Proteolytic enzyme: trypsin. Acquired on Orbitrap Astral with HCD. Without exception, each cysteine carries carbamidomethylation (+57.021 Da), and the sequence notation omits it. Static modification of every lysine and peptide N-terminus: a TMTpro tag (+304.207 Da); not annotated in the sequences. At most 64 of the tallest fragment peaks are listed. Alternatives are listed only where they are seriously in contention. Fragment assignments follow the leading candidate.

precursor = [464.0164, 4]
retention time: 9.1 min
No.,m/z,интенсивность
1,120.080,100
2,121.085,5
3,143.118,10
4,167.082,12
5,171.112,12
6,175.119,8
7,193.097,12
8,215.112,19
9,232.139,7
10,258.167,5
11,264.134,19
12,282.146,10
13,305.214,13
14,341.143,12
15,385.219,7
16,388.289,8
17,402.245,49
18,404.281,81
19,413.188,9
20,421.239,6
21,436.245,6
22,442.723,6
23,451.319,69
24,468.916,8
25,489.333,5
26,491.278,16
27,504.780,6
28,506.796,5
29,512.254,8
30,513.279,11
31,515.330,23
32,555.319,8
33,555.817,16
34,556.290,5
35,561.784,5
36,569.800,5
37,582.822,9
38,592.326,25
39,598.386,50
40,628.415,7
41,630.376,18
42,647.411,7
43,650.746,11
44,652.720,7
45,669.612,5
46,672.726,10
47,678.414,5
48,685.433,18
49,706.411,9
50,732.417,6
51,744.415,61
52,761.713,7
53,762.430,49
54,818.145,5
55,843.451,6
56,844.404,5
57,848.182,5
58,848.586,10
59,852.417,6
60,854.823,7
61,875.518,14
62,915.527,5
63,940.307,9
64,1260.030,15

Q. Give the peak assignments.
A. 120.080 = Imm-F | 404.281 = b1+ | 451.319 = y1+ | 744.415 = b4+ | 598.386 = y2+ | 264.134 = int PPS-H2O | 630.376 = b3+ | 305.214 = tag ion | 341.143 = int PEN | 282.146 = int PPS | 512.254 = int PPSMV | 555.319 = y7++ | 121.085 = Imm-F 13C | 915.527 = y5+ | 506.796 = y6++

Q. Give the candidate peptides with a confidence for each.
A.
1. VPENPPSMVFK	0.99
Probably mixed in: GETLGIIGLGR (3+, m/z 463.95): 175.119 = y1+ | 232.139 = y2+ | 402.245 = y4+ | 491.278 = b2+ | 515.330 = y5+ | 592.326 = b3+ | 628.415 = y6+ | 685.433 = y7+ | 762.430 = b5+ | 875.518 = b6+